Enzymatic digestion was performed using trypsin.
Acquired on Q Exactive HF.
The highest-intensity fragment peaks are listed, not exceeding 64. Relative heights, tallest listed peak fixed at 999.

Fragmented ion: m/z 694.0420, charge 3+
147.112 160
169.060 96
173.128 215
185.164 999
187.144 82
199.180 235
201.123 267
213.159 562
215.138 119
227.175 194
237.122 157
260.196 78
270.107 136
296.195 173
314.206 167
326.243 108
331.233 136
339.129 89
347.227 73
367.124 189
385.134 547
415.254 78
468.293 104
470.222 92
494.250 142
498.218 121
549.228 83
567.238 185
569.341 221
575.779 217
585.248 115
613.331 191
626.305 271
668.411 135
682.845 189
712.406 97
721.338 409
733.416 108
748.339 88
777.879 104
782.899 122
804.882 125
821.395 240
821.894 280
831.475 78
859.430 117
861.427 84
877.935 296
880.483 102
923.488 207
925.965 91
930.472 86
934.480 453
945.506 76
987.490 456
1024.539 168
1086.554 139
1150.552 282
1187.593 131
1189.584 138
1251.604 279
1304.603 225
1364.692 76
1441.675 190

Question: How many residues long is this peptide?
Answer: Peptide length = 18 residues.

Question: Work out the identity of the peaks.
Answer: {"147.112": "y1", "260.196": "y2", "331.233": "y3", "468.293": "y4", "569.341": "y5", "668.411": "y6", "831.475": "y7", "945.506": "y8", "1189.584": "y10", "1304.603": "y11", "1441.675": "y12", "721.338": "y12++", "777.879": "y13++", "821.395": "y14++", "877.935": "y15++", "934.480": "y16++", "213.159": "b2", "326.243": "b3", "314.206": "y3-NH3", "925.965": "y16-NH3++", "185.164": "a2", "173.128": "internal-LS-CO", "199.180": "internal-II-CO", "201.123": "internal-LS", "227.175": "internal-II", "821.894": "y14++ 13C"}

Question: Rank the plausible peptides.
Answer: VIILSIHDDENYVTHALK
Est. probability: 0.99
Likely interfering peptide: EGTDLSIITYGAM[Oxidation]VHESLK/3 at m/z 694.01, with y3 347.227, y5 613.331, y7 859.430, b9 930.472, y9 987.490, b11 1150.552, y11 1251.604, y12 1364.692